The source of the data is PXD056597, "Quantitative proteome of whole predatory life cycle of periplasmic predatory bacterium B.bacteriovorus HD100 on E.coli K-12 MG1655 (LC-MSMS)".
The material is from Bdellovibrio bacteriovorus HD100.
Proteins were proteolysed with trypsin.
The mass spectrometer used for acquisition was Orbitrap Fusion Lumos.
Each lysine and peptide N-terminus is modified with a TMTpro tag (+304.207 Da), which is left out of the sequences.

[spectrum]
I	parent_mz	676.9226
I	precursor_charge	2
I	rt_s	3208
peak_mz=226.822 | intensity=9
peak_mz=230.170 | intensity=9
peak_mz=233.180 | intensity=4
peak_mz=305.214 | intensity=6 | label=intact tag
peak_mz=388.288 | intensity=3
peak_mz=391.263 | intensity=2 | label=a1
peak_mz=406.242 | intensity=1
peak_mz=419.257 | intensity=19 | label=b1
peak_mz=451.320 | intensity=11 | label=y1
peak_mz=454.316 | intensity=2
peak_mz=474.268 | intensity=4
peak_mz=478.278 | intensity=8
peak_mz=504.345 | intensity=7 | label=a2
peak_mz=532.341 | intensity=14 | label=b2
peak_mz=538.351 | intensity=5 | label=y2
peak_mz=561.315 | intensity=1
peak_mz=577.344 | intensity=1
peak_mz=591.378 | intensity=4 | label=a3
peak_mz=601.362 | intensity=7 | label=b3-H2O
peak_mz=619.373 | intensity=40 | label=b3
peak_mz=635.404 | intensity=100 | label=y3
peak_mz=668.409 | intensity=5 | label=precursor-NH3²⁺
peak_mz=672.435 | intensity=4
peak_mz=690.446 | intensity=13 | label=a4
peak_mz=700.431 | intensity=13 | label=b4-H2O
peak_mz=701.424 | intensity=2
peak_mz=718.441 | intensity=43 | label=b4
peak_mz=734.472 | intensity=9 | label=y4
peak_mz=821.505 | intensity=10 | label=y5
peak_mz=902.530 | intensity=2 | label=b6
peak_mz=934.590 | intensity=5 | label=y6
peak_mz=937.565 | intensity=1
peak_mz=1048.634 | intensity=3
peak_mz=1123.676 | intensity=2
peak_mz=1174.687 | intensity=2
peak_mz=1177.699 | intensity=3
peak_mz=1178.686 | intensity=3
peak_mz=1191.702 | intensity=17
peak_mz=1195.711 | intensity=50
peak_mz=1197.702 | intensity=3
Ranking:
- NLSVPSK (99%)
Mods: only the fixed ones
Molecular formula: C48[13C]14H107N11[15N]4O17
Error: -1.0 ppm
Bonds covered: 6 of 6
Organism: Bdellovibrio bacteriovorus
Residues the ladder does not order: none